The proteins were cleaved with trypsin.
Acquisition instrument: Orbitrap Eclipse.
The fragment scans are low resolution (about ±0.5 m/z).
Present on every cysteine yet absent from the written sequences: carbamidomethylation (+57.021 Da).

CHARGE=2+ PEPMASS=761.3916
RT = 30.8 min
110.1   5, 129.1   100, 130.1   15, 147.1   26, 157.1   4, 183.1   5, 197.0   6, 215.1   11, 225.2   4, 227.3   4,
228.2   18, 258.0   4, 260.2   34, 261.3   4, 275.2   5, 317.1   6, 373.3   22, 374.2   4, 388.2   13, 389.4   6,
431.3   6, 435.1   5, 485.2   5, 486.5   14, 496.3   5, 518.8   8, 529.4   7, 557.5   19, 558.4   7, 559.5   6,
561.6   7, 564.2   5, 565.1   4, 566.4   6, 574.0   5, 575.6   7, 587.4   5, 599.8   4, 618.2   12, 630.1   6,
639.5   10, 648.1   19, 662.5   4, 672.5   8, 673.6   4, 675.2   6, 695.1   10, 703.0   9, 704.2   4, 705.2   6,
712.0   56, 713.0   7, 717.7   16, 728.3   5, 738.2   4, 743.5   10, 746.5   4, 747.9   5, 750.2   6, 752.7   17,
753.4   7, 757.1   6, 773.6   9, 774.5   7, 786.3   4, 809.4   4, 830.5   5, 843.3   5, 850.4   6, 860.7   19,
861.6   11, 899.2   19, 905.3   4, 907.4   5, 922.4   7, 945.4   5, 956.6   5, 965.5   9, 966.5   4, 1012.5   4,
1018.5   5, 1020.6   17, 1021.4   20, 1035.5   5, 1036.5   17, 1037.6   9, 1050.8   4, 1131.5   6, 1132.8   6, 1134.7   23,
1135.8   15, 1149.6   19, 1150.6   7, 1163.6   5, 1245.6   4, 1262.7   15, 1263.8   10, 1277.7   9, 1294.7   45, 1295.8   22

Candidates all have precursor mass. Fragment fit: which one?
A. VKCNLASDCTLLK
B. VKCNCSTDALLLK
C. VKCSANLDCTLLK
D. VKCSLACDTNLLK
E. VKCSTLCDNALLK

B. Count of matched b and y ions: 15 for A, 23 for B, 14 for C, 14 for D and 14 for E.

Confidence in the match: confident, 99%
Interpreted peaks: [(147.1, "y_1"), (260.2, "y_2"), (373.3, "y_3"), (486.5, "y_4"), (557.5, "y_5"), (672.5, "y_6"), (773.6, "y_7"), (860.7, "y_8"), (1020.6, "y_9"), (1134.7, "y_10"), (1294.7, "y_11"), (648.1, "y_11^2+"), (712.0, "y_12^2+"), (228.2, "b_2"), (388.2, "b_3"), (662.5, "b_5"), (850.4, "b_7"), (965.5, "b_8"), (1036.5, "b_9"), (518.8, "b_9^2+"), (1149.6, "b_10"), (1262.7, "b_11"), (129.1, "y_1-H2O"), (1277.7, "y_11-NH3"), (703.0, "y_12-H2O^2+"), (485.2, "b_4-NH3"), (1018.5, "b_9-H2O"), (1131.5, "b_10-H2O"), (1245.6, "b_11-NH3"), (752.7, "p-H2O^2+"), (374.2, "y_3 iso1"), (558.4, "y_5 iso1"), (673.6, "y_6 iso1"), (861.6, "y_8 iso1"), (966.5, "b_8 iso1"), (1037.6, "b_9 iso1"), (1135.8, "y_10 iso1"), (1150.6, "b_10 iso1"), (1263.8, "b_11 iso1"), (1295.8, "y_11 iso1")]